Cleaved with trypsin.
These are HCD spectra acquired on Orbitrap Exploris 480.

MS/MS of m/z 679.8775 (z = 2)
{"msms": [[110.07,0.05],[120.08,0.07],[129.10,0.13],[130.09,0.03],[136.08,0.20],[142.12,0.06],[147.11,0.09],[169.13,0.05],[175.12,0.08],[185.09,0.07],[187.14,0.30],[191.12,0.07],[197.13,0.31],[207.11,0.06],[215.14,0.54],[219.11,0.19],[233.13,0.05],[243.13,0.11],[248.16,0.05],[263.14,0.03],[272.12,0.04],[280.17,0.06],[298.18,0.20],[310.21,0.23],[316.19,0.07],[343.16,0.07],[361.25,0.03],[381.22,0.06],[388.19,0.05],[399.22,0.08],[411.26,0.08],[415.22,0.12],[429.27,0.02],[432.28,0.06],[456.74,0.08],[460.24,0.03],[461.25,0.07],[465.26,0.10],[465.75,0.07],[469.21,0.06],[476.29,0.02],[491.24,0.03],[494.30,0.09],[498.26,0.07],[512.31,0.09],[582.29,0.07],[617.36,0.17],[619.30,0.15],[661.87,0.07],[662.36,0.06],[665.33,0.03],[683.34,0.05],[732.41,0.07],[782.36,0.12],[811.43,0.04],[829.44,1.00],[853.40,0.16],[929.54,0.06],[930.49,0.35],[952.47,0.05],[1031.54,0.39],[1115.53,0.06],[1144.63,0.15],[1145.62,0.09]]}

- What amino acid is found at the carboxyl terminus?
  The residue is lysine (K).

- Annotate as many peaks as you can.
  y1 +K (147.11); y2 +T (248.16); y3 +L (361.25); y4 +A (432.28); y6 +GQ (617.36); y8 +PD (829.44); y8++ (415.22); y9 +T (930.49); y9++ (465.75); y10 +T (1031.54); y11 +L (1144.63); b2 +LT (215.14); b4 +LT (429.27); y1-H2O (129.10); y1-NH3 (130.09); y8-H2O (811.43); y9-H2O++ (456.74); b2-H2O (197.13); b3-H2O (310.21); b4-H2O (411.26); b5-H2O (512.31); a2 (187.14); TLT-H2O internal (298.18); TLT internal (316.19); PDGQA internal (469.21); PDGQAL internal (582.29)

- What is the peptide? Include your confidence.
  LTLTTPDGQALTK
Chance of being right: 99%

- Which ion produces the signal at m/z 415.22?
  The ion at m/z 415.22 is y8++, corresponding to the last 8 residues (PDGQALTK), charge 2+.

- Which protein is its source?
  Alpha-2-macroglobulin domain protein (Pden_2364, A1B4L0), residues 1308 to 1320.

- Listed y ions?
  y1, y2, y3, y4, y6, y8, y9, y10 and y11.